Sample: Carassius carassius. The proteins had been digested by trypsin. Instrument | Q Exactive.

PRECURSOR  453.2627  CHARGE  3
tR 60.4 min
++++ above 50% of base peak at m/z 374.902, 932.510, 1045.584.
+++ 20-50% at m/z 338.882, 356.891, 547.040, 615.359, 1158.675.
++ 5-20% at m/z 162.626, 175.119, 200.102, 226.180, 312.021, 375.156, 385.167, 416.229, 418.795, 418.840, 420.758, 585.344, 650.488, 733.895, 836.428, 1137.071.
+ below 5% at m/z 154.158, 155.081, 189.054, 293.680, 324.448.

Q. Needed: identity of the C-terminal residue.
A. Arginine, written R.

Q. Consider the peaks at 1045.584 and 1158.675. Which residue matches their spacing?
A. Observed difference: 113.091. Matching residue: leucine or isoleucine (L/I). Residue mass: 113.084.

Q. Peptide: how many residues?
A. Its length is 13 residues.

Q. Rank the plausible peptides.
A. GAALITAVGC(cam)RLR
How sure: 0.99

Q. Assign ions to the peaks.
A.
y1+ 175.119
b3+ 200.102
y7++ 416.229
y11++ 615.359
y8+ 932.510
y9+ 1045.584
y10+ 1158.675

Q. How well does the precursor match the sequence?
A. theoretical_mz=453.2626; error=+0.2 ppm.